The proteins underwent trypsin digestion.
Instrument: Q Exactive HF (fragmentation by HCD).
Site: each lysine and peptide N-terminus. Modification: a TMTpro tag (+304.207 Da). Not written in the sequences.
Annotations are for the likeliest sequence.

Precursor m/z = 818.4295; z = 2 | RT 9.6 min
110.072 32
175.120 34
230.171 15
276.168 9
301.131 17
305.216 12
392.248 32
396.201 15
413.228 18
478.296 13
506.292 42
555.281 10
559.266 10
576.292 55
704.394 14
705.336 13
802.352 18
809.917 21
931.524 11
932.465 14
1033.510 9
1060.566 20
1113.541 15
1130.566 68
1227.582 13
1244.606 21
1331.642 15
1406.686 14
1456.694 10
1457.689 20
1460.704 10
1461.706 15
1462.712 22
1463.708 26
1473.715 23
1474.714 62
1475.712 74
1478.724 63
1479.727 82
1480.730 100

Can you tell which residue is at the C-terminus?
R = arginine.

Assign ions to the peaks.
110.072 immonium H, 175.120 y1+, 276.168 y2+, 301.131 int(YH), 305.216 intact tag, 392.248 b1+, 396.201 y3-NH3+, 413.228 y3+, 478.296 a2+, 506.292 b2+, 555.281 int(PTLNE), 559.266 y4-NH3+, 576.292 y4+, 704.394 b4+, 705.336 y5+, 802.352 y6-NH3+, 809.917 precursor-NH3++, 931.524 b6+, 932.465 y7+, 1033.510 y8+, 1060.566 b7+, 1113.541 y9-NH3+, 1130.566 y9+, 1227.582 y10-NH3+, 1244.606 y10+

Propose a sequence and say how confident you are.
SNPTLNEYHTR [secure, 99%]

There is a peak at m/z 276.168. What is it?
The m/z 276.168 peak is y2+, meaning the last 2 residues (TR), charge 1+.